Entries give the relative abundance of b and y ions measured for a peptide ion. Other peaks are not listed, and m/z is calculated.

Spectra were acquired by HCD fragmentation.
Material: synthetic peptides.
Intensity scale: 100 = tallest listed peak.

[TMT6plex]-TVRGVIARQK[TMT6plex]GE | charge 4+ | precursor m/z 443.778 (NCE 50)
m/z = 148.060 rel = 20 label = y1 | m/z = 205.082 rel = 8 label = y2 | m/z = 293.697 rel = 24 label = b3++ | m/z = 322.208 rel = 26 label = b4++ | m/z = 331.218 rel = 100 label = b1 | m/z = 361.571 rel = 4 label = b8+++ |
m/z = 371.742 rel = 38 label = b5++ | m/z = 428.284 rel = 30 label = b6++ | m/z = 430.286 rel = 40 label = b2 | m/z = 459.272 rel = 11 label = y6++ | m/z = 463.803 rel = 16 label = b7++ | m/z = 481.298 rel = 3 label = y11+++ |
m/z = 515.814 rel = 15 label = y7++ | m/z = 541.853 rel = 14 label = b8++ | m/z = 542.351 rel = 11 label = b11+++ | m/z = 562.340 rel = 25 label = y3 | m/z = 565.348 rel = 4 label = y8++ | m/z = 593.859 rel = 18 label = y9++ |
m/z = 605.883 rel = 13 label = b9++ | m/z = 643.409 rel = 4 label = b4 | m/z = 690.398 rel = 9 label = y4 | m/z = 742.477 rel = 8 label = b5 | m/z = 926.598 rel = 6 label = b7

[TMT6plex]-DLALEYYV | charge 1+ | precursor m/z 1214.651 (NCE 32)
m/z = 281.150 rel = 2 label = y2 | m/z = 345.197 rel = 33 label = b1 | m/z = 458.281 rel = 39 label = b2 | m/z = 529.318 rel = 81 label = b3 | m/z = 642.402 rel = 56 label = b4 | m/z = 771.445 rel = 100 label = b5 |
m/z = 934.508 rel = 45 label = b6 | m/z = 1097.572 rel = 13 label = b7

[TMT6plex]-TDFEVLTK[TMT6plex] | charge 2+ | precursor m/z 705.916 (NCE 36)
m/z = 331.218 rel = 26 label = b1 | m/z = 376.276 rel = 51 label = y1 | m/z = 446.245 rel = 100 label = b2 | m/z = 477.323 rel = 58 label = y2 | m/z = 590.407 rel = 61 label = y3 | m/z = 593.313 rel = 23 label = b3 |
m/z = 689.476 rel = 41 label = y4 | m/z = 722.356 rel = 89 label = b4 | m/z = 818.518 rel = 21 label = y5 | m/z = 821.424 rel = 73 label = b5 | m/z = 934.508 rel = 48 label = b6 | m/z = 965.587 rel = 53 label = y6 |
m/z = 1035.556 rel = 16 label = b7 | m/z = 1080.614 rel = 23 label = y7

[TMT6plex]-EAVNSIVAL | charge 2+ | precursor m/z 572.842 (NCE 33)
m/z = 132.102 rel = 13 label = y1 | m/z = 203.139 rel = 32 label = y2 | m/z = 302.207 rel = 6 label = y3 | m/z = 359.213 rel = 2 label = b1 | m/z = 430.250 rel = 5 label = b2 | m/z = 529.318 rel = 19 label = b3 |
m/z = 643.361 rel = 24 label = b4 | m/z = 730.393 rel = 100 label = b5 | m/z = 843.477 rel = 81 label = b6 | m/z = 942.546 rel = 21 label = b7 | m/z = 1013.583 rel = 4 label = b8

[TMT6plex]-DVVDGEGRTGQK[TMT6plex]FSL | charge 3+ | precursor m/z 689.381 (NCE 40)
m/z = 132.102 rel = 3 label = y1 | m/z = 219.134 rel = 7 label = y2 | m/z = 345.197 rel = 90 label = b1 | m/z = 444.266 rel = 51 label = b2 | m/z = 529.277 rel = 7 label = b8++ | m/z = 543.334 rel = 43 label = b3 |
m/z = 611.859 rel = 48 label = y9++ | m/z = 658.361 rel = 100 label = b4 | m/z = 672.341 rel = 2 label = b11++ | m/z = 704.891 rel = 84 label = y11++ | m/z = 715.382 rel = 21 label = b5 | m/z = 723.460 rel = 10 label = y4 |
m/z = 762.404 rel = 5 label = y12++ | m/z = 811.939 rel = 6 label = y13++ | m/z = 844.425 rel = 27 label = b6 | m/z = 851.519 rel = 4 label = y5 | m/z = 861.473 rel = 21 label = y14++ | m/z = 901.446 rel = 9 label = b7 |
m/z = 908.540 rel = 16 label = y6 | m/z = 1009.588 rel = 14 label = y7 | m/z = 1222.711 rel = 3 label = y9 | m/z = 1408.775 rel = 3 label = y11

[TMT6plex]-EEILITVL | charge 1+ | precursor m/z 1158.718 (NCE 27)
m/z = 359.213 rel = 4 label = b1 | m/z = 488.255 rel = 15 label = b2 | m/z = 601.339 rel = 32 label = b3 | m/z = 714.424 rel = 69 label = b4 | m/z = 827.508 rel = 100 label = b5 | m/z = 928.555 rel = 53 label = b6 |
m/z = 1027.624 rel = 34 label = b7

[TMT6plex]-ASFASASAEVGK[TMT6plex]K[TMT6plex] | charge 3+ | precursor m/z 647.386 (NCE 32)
m/z = 301.207 rel = 52 label = b1 | m/z = 367.270 rel = 9 label = y2++ | m/z = 376.276 rel = 39 label = y1 | m/z = 388.239 rel = 28 label = b2 | m/z = 395.781 rel = 41 label = y3++ | m/z = 445.315 rel = 100 label = y4++ |
m/z = 509.837 rel = 24 label = y5++ | m/z = 535.308 rel = 22 label = b3 | m/z = 545.355 rel = 18 label = y6++ | m/z = 588.871 rel = 21 label = y7++ | m/z = 606.345 rel = 26 label = b4 | m/z = 624.390 rel = 20 label = y8++ |
m/z = 667.906 rel = 41 label = y9++ | m/z = 693.377 rel = 16 label = b5 | m/z = 703.424 rel = 28 label = y10++ | m/z = 733.534 rel = 5 label = y2 | m/z = 764.414 rel = 14 label = b6 | m/z = 776.959 rel = 18 label = y11++ |
m/z = 782.940 rel = 15 label = b12++ | m/z = 790.555 rel = 31 label = y3 | m/z = 820.475 rel = 40 label = y12++ | m/z = 851.446 rel = 8 label = b7 | m/z = 889.624 rel = 12 label = y4 | m/z = 922.483 rel = 8 label = b8 |
m/z = 1018.666 rel = 7 label = y5 | m/z = 1051.526 rel = 21 label = b9 | m/z = 1089.703 rel = 5 label = y6 | m/z = 1150.594 rel = 4 label = b10 | m/z = 1176.735 rel = 6 label = y7 | m/z = 1247.772 rel = 3 label = y8

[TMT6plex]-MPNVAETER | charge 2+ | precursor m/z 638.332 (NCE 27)
m/z = 175.119 rel = 39 label = y1 | m/z = 304.162 rel = 3 label = y2 | m/z = 361.211 rel = 100 label = b1 | m/z = 405.209 rel = 24 label = y3 | m/z = 458.230 rel = 3 label = y8++ | m/z = 534.252 rel = 2 label = y4 |
m/z = 572.306 rel = 4 label = b3 | m/z = 605.289 rel = 4 label = y5 | m/z = 671.375 rel = 11 label = b4 | m/z = 704.357 rel = 2 label = y6 | m/z = 742.412 rel = 8 label = b5 | m/z = 818.400 rel = 2 label = y7 |
m/z = 871.455 rel = 18 label = b6 | m/z = 915.453 rel = 64 label = y8 | m/z = 972.502 rel = 4 label = b7 | m/z = 1101.545 rel = 12 label = b8

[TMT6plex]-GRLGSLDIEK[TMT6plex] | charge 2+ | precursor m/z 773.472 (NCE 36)
m/z = 287.192 rel = 2 label = b1 | m/z = 376.276 rel = 53 label = y1 | m/z = 443.293 rel = 14 label = b2 | m/z = 464.774 rel = 10 label = b7++ | m/z = 505.318 rel = 13 label = y2 | m/z = 556.377 rel = 2 label = b3 |
m/z = 585.838 rel = 4 label = b9++ | m/z = 613.398 rel = 2 label = b4 | m/z = 618.402 rel = 70 label = y3 | m/z = 630.380 rel = 5 label = y9++ | m/z = 700.430 rel = 2 label = b5 | m/z = 733.429 rel = 9 label = y4 |
m/z = 813.514 rel = 7 label = b6 | m/z = 846.513 rel = 5 label = y5 | m/z = 928.541 rel = 100 label = b7 | m/z = 933.545 rel = 4 label = y6 | m/z = 990.567 rel = 9 label = y7 | m/z = 1041.625 rel = 4 label = b8 |
m/z = 1103.651 rel = 14 label = y8 | m/z = 1170.668 rel = 22 label = b9

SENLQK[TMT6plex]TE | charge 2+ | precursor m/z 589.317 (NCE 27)
m/z = 217.082 rel = 35 label = b2 | m/z = 249.108 rel = 32 label = y2 | m/z = 331.125 rel = 62 label = b3 | m/z = 444.209 rel = 36 label = b4 | m/z = 465.266 rel = 30 label = b6++ | m/z = 481.279 rel = 12 label = y6++ |
m/z = 515.790 rel = 17 label = b7++ | m/z = 572.267 rel = 12 label = b5 | m/z = 606.366 rel = 89 label = y3 | m/z = 734.425 rel = 100 label = y4 | m/z = 847.509 rel = 19 label = y5 | m/z = 929.525 rel = 26 label = b6 |
m/z = 961.552 rel = 27 label = y6

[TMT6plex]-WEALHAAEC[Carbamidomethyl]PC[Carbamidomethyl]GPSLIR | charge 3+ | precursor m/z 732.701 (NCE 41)
m/z = 175.119 rel = 23 label = y1 | m/z = 288.203 rel = 4 label = y2 | m/z = 401.287 rel = 3 label = y3 | m/z = 416.250 rel = 9 label = b1 | m/z = 433.740 rel = 41 label = b5++ | m/z = 450.242 rel = 2 label = y8++ |
m/z = 469.258 rel = 17 label = b6++ | m/z = 504.777 rel = 6 label = b7++ | m/z = 545.292 rel = 38 label = b2 | m/z = 569.298 rel = 3 label = b8++ | m/z = 585.372 rel = 8 label = y5 | m/z = 616.329 rel = 85 label = b3 |
m/z = 642.393 rel = 13 label = y6 | m/z = 649.313 rel = 2 label = b9++ | m/z = 729.413 rel = 100 label = b4 | m/z = 802.424 rel = 11 label = y7 | m/z = 866.472 rel = 6 label = b5 | m/z = 899.477 rel = 32 label = y8 |
m/z = 937.509 rel = 3 label = b6 | m/z = 1008.546 rel = 2 label = b7 | m/z = 1059.507 rel = 12 label = y9 | m/z = 1188.550 rel = 7 label = y10 | m/z = 1259.587 rel = 10 label = y11 | m/z = 1330.624 rel = 7 label = y12

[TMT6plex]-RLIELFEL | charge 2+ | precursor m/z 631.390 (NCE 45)
m/z = 132.102 rel = 14 label = y1 | m/z = 371.245 rel = 100 label = b4++ | m/z = 386.271 rel = 13 label = b1 | m/z = 427.787 rel = 22 label = b5++ | m/z = 499.355 rel = 6 label = b2 | m/z = 501.321 rel = 9 label = b6++ |
m/z = 565.842 rel = 3 label = b7++ | m/z = 612.439 rel = 7 label = b3 | m/z = 741.482 rel = 49 label = b4 | m/z = 854.566 rel = 13 label = b5 | m/z = 1001.635 rel = 2 label = b6

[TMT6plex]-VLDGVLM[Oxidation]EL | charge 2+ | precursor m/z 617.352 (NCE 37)
m/z = 132.102 rel = 6 label = y1 | m/z = 329.239 rel = 9 label = b1 | m/z = 408.180 rel = 7 label = y3 | m/z = 442.323 rel = 7 label = b2 | m/z = 521.264 rel = 1 label = y4 | m/z = 557.350 rel = 20 label = b3 |
m/z = 614.371 rel = 47 label = b4 | m/z = 713.440 rel = 100 label = b5 | m/z = 826.524 rel = 49 label = b6 | m/z = 973.559 rel = 5 label = b7